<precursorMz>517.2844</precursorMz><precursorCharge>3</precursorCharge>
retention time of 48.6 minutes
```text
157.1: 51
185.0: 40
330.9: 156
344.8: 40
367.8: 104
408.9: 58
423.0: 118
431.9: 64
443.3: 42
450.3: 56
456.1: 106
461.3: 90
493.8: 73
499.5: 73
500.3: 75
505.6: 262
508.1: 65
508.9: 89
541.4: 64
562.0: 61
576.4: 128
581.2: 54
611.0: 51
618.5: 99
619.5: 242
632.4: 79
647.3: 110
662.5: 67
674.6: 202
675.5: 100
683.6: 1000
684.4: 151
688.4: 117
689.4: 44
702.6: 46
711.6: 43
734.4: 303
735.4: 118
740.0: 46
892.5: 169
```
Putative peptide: AIKDLFQSADWKK [99%]
Modified residues: none
Calculated mass: 1548.8300 Da
Bonds covered: 11 of 12
Residues whose order the peaks leave open: W11-K12
Fragment annotation:
461.3,y3
576.4,y4
647.3,y5
734.4,y6
367.8,y6^2
431.9,y7^2
505.6,y8^2
562.0,y9^2
619.5,y10^2
683.6,y11^2
456.1,y11^3
740.0,y12^2
185.0,b2
541.4,b5
688.4,b6
344.8,b6^2
408.9,b7^2
702.6,b12^2
689.4,b6 M+1
735.4,y6 M+1

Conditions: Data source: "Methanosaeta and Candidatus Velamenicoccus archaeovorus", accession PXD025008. Conditions of this sample: run type: fraction series; organism: Methanosaeta and Candidatus Velamenicoccus archaeovorus (enrichment culture); material: cells; medium: methanogenic medium with limonene as carbon source; fraction: gel slice 10. Proteolytic enzyme: trypsin. Fragment spectra were generated by CID and measured on LTQ Orbitrap Velos. The fragment scans are low resolution (about ±0.5 m/z).